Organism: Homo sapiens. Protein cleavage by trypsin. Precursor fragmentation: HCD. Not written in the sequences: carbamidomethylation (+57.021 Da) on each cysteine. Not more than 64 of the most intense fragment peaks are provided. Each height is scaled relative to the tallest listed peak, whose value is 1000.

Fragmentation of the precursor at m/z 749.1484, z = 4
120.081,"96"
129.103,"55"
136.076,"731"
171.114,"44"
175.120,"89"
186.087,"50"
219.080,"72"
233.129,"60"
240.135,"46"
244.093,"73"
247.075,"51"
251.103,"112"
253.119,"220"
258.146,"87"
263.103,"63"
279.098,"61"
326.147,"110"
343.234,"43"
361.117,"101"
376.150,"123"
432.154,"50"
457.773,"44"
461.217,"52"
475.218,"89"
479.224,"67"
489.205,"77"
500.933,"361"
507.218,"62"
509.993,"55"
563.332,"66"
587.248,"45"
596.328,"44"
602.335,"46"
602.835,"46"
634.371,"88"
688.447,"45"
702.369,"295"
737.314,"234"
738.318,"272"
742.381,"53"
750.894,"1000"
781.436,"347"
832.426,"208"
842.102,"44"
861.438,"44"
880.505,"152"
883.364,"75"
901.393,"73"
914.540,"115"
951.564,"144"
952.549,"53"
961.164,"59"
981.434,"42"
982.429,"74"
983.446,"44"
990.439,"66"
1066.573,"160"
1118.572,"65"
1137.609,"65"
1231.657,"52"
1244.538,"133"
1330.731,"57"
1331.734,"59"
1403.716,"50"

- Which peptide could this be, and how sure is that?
  1) LGSLVDEFKELVYPPDYNPEGKVTKR, 0.99

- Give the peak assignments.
  120.081 [immonium F] | 136.076 [immonium Y] | 171.114 [b2] | 175.120 [y1] | 240.135 [b3-H2O] | 251.103 [int DY-CO] | 258.146 [b3] | 279.098 [int DY] | 376.150 [int PDY] | 457.773 [y8^2+] | 500.933 [y13^3+] | 587.248 [int PPDYN] | 596.328 [y10^2+] | 688.447 [y6] | 702.369 [y12^2+] | 742.381 [y13-NH3^2+] | 750.894 [y13^2+] | 832.426 [y14^2+] | 842.102 [y21^3+] | 861.438 [b8] | 914.540 [y8] | 1118.572 [b10] | 1231.657 [b11] | 1330.731 [b12] | 1331.734 [b12 isotope] | 1403.716 [y12]